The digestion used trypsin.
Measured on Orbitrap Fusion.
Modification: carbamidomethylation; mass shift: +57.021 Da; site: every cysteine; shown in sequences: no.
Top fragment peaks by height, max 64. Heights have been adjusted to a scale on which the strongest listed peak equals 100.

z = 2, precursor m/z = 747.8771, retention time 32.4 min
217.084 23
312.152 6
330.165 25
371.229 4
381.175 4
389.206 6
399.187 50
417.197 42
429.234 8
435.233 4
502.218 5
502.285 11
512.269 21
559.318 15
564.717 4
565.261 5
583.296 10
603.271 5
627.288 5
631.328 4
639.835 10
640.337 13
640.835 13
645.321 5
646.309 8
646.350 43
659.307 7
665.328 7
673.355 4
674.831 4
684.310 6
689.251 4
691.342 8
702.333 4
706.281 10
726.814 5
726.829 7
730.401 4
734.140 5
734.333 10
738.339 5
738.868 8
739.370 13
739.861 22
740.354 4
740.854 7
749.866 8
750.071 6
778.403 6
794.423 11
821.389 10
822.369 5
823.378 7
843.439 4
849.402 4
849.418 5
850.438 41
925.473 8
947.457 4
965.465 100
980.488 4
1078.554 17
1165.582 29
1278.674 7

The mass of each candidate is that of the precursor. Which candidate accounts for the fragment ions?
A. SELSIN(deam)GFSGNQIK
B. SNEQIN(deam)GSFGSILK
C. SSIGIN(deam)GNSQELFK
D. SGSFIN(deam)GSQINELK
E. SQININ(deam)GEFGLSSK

Answer: A, SELSIN(deam)GFSGNQIK.

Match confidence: 99%
Peak annotations:
- b2, 217.084
- b3-H2O, 312.152
- b3, 330.165
- y3-NH3, 371.229
- b4-H2O, 399.187
- b4, 417.197
- int LSIN(deam), 429.234
- b5-H2O, 512.269
- y5, 559.318
- y11^2, 583.296
- y12-NH3^2, 631.328
- y12^2, 639.835
- y12^2 isotope, 640.337
- y12^2 2nd isotope, 640.835
- y6, 646.350
- b7-H2O, 684.310
- b7, 702.333
- precursor-H2O^2, 738.868
- precursor-H2O^2 isotope, 739.370
- b8, 849.402
- y8, 850.438
- y9-H2O, 947.457
- y9, 965.465
- y10, 1078.554
- y11, 1165.582
- y12, 1278.674